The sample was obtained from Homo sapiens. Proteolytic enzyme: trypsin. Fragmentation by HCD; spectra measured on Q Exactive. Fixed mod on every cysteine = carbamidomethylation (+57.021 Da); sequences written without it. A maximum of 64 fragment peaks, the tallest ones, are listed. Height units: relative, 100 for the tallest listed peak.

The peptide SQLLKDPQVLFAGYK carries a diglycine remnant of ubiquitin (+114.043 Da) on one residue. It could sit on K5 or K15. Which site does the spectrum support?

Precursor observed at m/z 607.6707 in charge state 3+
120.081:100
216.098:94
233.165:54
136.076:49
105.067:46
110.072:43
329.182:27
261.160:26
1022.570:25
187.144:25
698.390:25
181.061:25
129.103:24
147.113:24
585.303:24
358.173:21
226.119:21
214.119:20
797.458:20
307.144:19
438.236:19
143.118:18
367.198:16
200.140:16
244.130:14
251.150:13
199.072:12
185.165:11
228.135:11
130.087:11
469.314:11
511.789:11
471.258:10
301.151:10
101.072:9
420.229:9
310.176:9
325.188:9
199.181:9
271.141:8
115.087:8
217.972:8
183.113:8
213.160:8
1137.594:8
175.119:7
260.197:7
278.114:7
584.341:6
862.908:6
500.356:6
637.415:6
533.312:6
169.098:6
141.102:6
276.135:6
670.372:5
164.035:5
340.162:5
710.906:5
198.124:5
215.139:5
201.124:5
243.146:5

The site that agrees with y1+ at 147.113, y6+ at 698.390 and y9+ at 1022.570 is K5 and not K15. Site = K5; peptide = SQLLK(gg)DPQVLFAGYK.

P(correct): 99%
Peak assignments: 101.072 -> Q immonium, 120.081 -> F immonium, 129.103 -> y1-H2O+, 130.087 -> y1-NH3+, 136.076 -> Y immonium, 147.113 -> y1+, 185.165 -> int. VL-CO, 198.124 -> int. PQ-CO, 199.072 -> b2-NH3+, 200.140 -> int. QV-CO, 213.160 -> int. VL, 216.098 -> b2+, 226.119 -> int. PQ, 228.135 -> int. QV, 233.165 -> int. LF-CO, 261.160 -> int. LF, 276.135 -> int. FAG, 310.176 -> y2+, 325.188 -> int. PQV, 329.182 -> b3+, 358.173 -> int. K(gg)D, 367.198 -> y3+, 438.236 -> y4+, 469.314 -> int. LLK(gg), 471.258 -> int. LK(gg)D, 511.789 -> y9++, 584.341 -> int. LLK(gg)D, 585.303 -> y5+, 698.390 -> y6+, 797.458 -> y7+, 1022.570 -> y9+, 1137.594 -> y10+